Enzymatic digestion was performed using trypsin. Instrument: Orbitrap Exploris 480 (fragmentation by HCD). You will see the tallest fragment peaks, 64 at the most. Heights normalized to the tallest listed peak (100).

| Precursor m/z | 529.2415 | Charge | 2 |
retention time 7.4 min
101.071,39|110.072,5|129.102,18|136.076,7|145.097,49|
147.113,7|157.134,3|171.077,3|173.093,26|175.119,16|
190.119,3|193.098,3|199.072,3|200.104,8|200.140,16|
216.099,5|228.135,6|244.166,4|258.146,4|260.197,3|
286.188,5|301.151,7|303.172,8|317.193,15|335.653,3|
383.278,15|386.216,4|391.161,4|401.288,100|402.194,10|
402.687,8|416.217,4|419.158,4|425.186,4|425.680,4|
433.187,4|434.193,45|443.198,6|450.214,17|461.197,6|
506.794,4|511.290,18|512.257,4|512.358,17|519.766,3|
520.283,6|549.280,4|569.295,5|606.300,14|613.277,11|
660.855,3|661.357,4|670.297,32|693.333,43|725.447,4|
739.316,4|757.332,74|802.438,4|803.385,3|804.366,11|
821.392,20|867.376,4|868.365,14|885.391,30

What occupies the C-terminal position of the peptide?
R, that is, arginine.

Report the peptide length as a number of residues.
9 residues.

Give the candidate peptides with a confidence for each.
TAQSGYM[+15.9949]QR
Confidence: very strong, 99%

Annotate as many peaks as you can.
101.071 is Q immonium, 136.076 is Y immonium, 145.097 is a2, 173.093 is b2, 175.119 is y1, 200.104 is int(AQ), 216.099 is int(QS), 301.151 is b3, 335.653 is y5^2+, 386.216 is y3-CH4SO, 433.187 is y3-NH3, 434.193 is y7-H2O^2+, 443.198 is y7^2+, 450.214 is y3, 549.280 is y4-CH4SO, 606.300 is y5-CH4SO, 613.277 is y4, 670.297 is y5, 693.333 is y6-CH4SO, 739.316 is y6-H2O, 757.332 is y6, 821.392 is y7-CH4SO, 867.376 is y7-H2O, 868.365 is y7-NH3, 885.391 is y7

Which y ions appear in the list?
y1, y3, y4, y5, y6 and y7.

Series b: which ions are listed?
b2 and b3.

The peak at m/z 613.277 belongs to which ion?
The annotation at m/z 613.277 is y4, which stands for the last 4 residues (YMQR), charge 1+.

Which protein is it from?
DNA-directed RNA polymerase subunit Rpo1N (rpoA1, Q6LXI8, Methanococcus maripaludis), residues 821 to 829.